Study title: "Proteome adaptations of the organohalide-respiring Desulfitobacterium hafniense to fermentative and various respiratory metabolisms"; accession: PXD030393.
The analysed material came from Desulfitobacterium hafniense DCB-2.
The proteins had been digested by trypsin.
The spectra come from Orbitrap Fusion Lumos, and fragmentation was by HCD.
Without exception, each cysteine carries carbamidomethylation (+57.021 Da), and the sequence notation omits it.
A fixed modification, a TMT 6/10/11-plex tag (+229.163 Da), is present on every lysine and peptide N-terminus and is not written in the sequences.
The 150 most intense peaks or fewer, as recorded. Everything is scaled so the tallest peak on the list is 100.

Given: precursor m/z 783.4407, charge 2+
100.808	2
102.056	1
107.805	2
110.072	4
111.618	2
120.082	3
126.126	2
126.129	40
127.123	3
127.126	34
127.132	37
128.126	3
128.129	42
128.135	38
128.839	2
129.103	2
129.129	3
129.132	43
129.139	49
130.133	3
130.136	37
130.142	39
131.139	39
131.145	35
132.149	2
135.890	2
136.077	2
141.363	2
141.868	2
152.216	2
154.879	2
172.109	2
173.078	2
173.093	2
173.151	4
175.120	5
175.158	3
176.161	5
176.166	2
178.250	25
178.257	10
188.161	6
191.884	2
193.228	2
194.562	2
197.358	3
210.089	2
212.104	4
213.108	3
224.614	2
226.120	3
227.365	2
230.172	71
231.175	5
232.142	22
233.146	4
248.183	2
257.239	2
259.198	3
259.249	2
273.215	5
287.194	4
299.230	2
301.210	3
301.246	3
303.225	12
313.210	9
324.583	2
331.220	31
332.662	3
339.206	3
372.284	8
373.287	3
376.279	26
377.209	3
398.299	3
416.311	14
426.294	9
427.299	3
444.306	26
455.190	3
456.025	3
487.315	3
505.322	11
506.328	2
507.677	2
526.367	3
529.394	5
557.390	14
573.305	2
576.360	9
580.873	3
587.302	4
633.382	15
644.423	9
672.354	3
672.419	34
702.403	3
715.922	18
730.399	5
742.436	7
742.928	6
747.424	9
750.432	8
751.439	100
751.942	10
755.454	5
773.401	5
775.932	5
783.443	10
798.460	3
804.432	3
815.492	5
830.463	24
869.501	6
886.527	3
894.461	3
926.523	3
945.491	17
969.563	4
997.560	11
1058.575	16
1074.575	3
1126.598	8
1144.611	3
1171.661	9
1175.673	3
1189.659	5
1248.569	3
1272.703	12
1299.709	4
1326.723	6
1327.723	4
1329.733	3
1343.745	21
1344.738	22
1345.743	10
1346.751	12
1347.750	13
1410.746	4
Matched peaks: y1 +K at 376.28 | y2 +E at 505.32 | y3 +A at 576.36 | y4 +G at 633.38 | y5 +N at 747.42 | y6 +M[Oxidation] at 894.46 | b1 +T at 331.22 | b2 +I at 444.31 | b3 +L at 557.39 | b4 +D at 672.42 | y2-18 at 487.32 | y5-17 at 730.40 | y6-64 at 830.46 | y7-64 at 945.49 | y8-64 at 1058.58 | y9-64 at 1171.66 | b2-18 at 426.29 | b5-64 at 755.45 | b6-64 at 869.50 | b7-64 at 926.52 | b8-64 at 997.56 | b9-64 at 1126.60 | a1 at 303.23 | a2 at 416.31 | a3 at 529.39 | a4 at 644.42 | prec-64^2+ at 751.44 | prec^2+ at 783.44 | imm E at 102.06 | whole tag at 230.17 | reporter at 126.13 | reporter at 126.13 | reporter at 127.12 | reporter at 127.13 | reporter at 127.13 | reporter at 128.13 | reporter at 128.13 | reporter at 128.14 | reporter at 129.13 | reporter at 129.13 | reporter at 129.14 | reporter at 130.13 | reporter at 130.14 | reporter at 130.14 | reporter at 131.14 | reporter at 131.15 | reporter iso1 at 132.15 | whole tag iso1 at 231.18 | b2-18 iso1 at 427.30 | y2 iso1 at 506.33 | prec-64^2+ iso1 at 751.94
Likeliest peptide: TILDM[Oxidation]NGAEK (99%)
Molecular formula: C61[13C]8H118N14[15N]2O22S
Intensity explained: 70%
Backbone bonds with an ion: 9 of 9
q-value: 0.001
Protein: Cell divisionFtsK/SpoIIIE (Dhaf_3131, B8G093)
Residues: 631-640
Species: Desulfitobacterium hafniense
Order not shown by the fragments: none